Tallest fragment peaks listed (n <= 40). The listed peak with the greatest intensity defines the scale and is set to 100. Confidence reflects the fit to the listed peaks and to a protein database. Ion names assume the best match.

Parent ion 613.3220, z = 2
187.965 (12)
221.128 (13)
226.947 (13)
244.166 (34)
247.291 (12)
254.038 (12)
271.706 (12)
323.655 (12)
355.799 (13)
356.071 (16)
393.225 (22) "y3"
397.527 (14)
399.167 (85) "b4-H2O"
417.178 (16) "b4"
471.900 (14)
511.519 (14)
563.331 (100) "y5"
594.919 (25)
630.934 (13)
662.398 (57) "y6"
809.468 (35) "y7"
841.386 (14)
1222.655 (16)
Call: [-17.0265]-QGFTFVGIAFR, probability 90%
Modified residues: cyclisation to pyroglutamate on the N-terminus | Molecular formula: C60H84N14O14 | Monoisotopic mass: 1224.6291 Da | Precursor mass error: +0.2 ppm | Backbone bonds with an ion: 4 of 10 | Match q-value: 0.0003 | Source protein: Thiol:disulfide interchange protein, thioredoxin family (CT1023, Q8KDM3) | Residues: 94-104 | Species: Chlorobaculum tepidum | Order taken from the database: Q1-T4, G7-I8, A9-R11

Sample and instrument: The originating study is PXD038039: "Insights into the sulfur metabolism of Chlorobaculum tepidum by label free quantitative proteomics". Sample origin: Chlorobaculum tepidum TLS. Sample details: material: extracellular sulfur globules; time: 40 hours post incubation. Cleaved with trypsin. Spectra were acquired by HCD fragmentation.